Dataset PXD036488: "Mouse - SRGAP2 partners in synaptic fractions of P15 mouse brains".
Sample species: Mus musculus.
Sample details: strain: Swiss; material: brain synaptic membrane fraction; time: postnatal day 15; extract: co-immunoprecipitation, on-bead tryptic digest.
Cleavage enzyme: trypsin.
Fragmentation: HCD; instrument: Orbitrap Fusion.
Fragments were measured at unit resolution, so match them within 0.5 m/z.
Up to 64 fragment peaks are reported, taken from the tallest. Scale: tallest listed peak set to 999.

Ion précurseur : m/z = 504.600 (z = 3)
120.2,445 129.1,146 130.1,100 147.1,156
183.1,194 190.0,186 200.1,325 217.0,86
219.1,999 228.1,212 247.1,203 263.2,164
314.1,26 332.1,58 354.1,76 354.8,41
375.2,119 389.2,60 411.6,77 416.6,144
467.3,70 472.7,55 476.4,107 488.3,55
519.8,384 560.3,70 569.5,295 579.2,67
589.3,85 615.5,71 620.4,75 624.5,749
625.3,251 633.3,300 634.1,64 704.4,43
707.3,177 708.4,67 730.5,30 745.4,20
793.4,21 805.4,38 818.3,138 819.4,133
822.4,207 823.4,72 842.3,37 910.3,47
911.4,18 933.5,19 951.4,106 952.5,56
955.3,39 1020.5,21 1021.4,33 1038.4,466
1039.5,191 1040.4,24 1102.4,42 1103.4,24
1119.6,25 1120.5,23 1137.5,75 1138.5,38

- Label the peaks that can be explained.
  147.1 (y1) | 620.4 (y5) | 707.3 (y6) | 354.1 (y6²⁺) | 822.4 (y7) | 411.6 (y7²⁺) | 951.4 (y8) | 476.4 (y8²⁺) | 1038.4 (y9) | 519.8 (y9²⁺) | 1137.5 (y10) | 569.5 (y10²⁺) | 633.3 (y11²⁺) | 247.1 (b2) | 375.2 (b3) | 129.1 (y1-H2O) | 389.2 (y3-H2O) | 1021.4 (y9-NH3) | 560.3 (y10-H2O²⁺) | 624.5 (y11-H2O²⁺) | 219.1 (a2) | 120.2 (immonium F) | 708.4 (y6 M+1) | 823.4 (y7 M+1) | 952.5 (y8 M+1) | 1039.5 (y9 M+1) | 1138.5 (y10 M+1)

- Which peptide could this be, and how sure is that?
  * FVQVSEDSGRLFK [confident]

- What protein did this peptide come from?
  SLIT-ROBO Rho GTPase-activating protein 2 (Srgap2, Q91Z67), residues 128 to 140.

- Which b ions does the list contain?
  b2 and b3.